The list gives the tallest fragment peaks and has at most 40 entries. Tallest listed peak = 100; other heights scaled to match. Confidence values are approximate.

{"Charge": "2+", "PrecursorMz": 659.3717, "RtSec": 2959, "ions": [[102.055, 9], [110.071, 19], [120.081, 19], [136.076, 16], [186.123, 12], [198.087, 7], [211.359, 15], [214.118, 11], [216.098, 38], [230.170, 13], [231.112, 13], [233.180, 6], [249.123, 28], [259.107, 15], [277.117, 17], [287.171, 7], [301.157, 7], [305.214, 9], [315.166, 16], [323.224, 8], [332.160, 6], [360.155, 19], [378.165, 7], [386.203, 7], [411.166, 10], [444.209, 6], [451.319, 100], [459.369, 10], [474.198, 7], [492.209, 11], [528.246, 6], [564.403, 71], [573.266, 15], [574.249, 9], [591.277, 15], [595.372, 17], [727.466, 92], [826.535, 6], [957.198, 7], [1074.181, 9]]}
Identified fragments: y1 at 451.32 | y2 at 564.40 | y3 at 727.47 | y4 at 826.54 | b2 at 277.12 | b3 at 378.17 | b4 at 492.21 | b5 at 591.28 | b2-H2O at 259.11 | b3-H2O at 360.16 | b4-H2O at 474.20 | b5-H2O at 573.27 | b5-NH3 at 574.25 | a1 at 102.06 | a2 at 249.12 | int. NV-CO at 186.12 | int. TN-H2O at 198.09 | int. NV at 214.12 | int. TN at 216.10 | int. TNV at 315.17 | immonium F at 120.08 | immonium Y at 136.08 | cleaved tag at 305.21
Likeliest peptide: EFTNVYIK[+304.2071] 0.99
Monoisotopic mass: 1316.7301 Da; Matched intensity: 77%; Bond coverage: 6 of 7; Neutral mass: 1316.729 Da; Stretches of unproven order: E1-F2

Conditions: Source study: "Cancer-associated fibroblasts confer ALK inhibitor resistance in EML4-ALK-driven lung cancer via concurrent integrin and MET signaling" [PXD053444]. Sample organism: Homo sapiens. Conditions of this sample: run type: fraction series; extract: whole proteome (no phospho-enrichment); tmt channels: vehicle (DMSO) or ALK inhibitor (AL1), monoculture or coculture with fibroblasts, 4 replicates each; fraction: 11. The digest was prepared with trypsin. Fragmentation was carried out by HCD, with Q Exactive as the instrument.